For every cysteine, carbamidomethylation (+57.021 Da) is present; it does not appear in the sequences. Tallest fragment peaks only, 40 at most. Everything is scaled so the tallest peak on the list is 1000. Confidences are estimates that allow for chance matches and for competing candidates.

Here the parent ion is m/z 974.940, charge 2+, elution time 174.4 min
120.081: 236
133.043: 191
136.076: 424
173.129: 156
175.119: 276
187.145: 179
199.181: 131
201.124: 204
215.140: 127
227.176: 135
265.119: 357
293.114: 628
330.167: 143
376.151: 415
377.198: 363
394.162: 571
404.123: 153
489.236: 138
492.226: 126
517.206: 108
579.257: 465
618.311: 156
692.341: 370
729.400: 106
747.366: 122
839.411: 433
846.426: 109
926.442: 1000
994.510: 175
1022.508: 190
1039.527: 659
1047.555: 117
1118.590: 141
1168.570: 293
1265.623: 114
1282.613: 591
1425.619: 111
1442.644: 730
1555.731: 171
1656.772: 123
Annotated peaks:
175.119 → y1
377.198 → y3
492.226 → y4
579.257 → y5
692.341 → y6
839.411 → y7
926.442 → y8
1039.527 → y9
1168.570 → y10
1282.613 → y11
1442.644 → y12
1555.731 → y13
1656.772 → y14
293.114 → b2
394.162 → b3
1022.508 → y9-NH3
1425.619 → y12-NH3
376.151 → b3-H2O
489.236 → b4-H2O
265.119 → a2
173.129 → int(LS-CO)
187.145 → int(TL-CO)
201.124 → int(LS)
215.140 → int(TL)
330.167 → int(ELS)
404.123 → int(CNE)
517.206 → int(LCNE)
120.081 → immonium F
133.043 → immonium C(cam)
136.076 → immonium Y
Match: YETLCNELSFLSDAMR
Probability correct: 0.99
Modified residues: only the fixed ones
Formula: C83H129N21O29S2
Calculated mass: 1947.8706 Da
Intensity explained: 88%
Cleavages seen: 13 of 15
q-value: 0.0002

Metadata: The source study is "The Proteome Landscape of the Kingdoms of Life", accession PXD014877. Sample conditions: organism: Gallus gallus; fraction: high-pH fraction 7. Proteins were digested with trypsin. MS instrument: Q Exactive | fragmentation: HCD.